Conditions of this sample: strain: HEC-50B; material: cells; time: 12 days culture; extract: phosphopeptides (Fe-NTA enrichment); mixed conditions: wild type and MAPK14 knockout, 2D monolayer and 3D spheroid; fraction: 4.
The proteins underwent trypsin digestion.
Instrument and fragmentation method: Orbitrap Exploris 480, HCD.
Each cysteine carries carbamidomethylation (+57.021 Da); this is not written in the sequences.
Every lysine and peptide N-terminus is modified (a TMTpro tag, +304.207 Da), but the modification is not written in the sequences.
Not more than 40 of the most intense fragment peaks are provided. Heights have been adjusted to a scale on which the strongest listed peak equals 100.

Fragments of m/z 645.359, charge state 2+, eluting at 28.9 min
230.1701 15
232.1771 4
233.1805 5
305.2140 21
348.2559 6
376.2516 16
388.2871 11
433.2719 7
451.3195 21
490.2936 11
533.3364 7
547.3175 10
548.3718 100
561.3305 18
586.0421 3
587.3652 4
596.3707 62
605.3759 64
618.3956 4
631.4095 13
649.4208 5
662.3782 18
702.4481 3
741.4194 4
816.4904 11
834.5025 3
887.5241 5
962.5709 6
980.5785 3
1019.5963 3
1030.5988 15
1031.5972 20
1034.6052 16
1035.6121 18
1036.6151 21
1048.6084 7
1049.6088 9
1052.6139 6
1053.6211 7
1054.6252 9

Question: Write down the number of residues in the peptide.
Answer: 7 residues in total.

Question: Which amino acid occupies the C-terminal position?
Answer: Residue: lysine (K).

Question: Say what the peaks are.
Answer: y1 +K at 451.3195; y2 +P at 548.3718; b1 +A at 376.2516; b2 +G at 433.2719; b3 +G at 490.2936; b4 +A at 561.3305; y3-H3PO4 at 631.4095; y4-H3PO4 at 702.4481; y6-H3PO4 at 816.4904; b6-H3PO4 at 741.4194; a1 at 348.2559; a4 at 533.3364; p-H3PO4^2 at 596.3707; whole tag at 305.2140

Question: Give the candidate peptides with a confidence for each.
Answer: AGGAT(ph)PK (near certain)

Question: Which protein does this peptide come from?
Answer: Histone H1.2 (H1-2, P16403), residues 142 to 148.

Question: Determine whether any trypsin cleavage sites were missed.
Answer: Count: 0.